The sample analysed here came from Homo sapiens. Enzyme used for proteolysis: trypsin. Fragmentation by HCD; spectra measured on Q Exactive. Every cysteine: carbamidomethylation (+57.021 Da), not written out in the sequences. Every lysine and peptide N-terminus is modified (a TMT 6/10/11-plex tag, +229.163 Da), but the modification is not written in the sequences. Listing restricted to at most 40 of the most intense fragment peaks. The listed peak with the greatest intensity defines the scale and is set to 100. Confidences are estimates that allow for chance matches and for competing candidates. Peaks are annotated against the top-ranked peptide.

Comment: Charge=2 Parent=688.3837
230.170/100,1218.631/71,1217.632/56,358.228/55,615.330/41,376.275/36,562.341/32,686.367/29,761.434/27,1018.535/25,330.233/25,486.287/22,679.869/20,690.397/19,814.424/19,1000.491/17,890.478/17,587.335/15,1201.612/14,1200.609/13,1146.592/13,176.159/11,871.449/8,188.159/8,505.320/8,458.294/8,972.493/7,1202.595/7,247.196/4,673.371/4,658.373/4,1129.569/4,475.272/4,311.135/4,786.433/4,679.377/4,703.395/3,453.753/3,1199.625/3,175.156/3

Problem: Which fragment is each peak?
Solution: y1 +K 376.275; y2 +E 505.320; y3 +G 562.341; y4 +Q 690.397; y5 +A 761.434; y6 +E 890.478; y7 +Q 1018.535; b1 +Q 358.228; b2 +Q 486.287; b3 +E 615.330; b4 +A 686.367; b5 +Q 814.424; b6 +G 871.449; b7 +E 1000.491; y4-NH3 673.371; a1 330.233; a2 458.294; a3 587.335; a4 658.373; a5 786.433; a7 972.493; p-H2O²⁺ 679.377; p-NH3²⁺ 679.869; cleaved tag 230.170

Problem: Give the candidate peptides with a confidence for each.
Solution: QQEAQGEK 0.99

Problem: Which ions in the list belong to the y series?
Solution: y1, y2, y3, y4, y5, y6 and y7.

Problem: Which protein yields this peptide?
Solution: UBX domain-containing protein 8 (UBXN8, O00124), residues 87 to 94.

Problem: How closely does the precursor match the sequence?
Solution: Referenced to the computed m/z of 688.3827, the error is +1.4 ppm.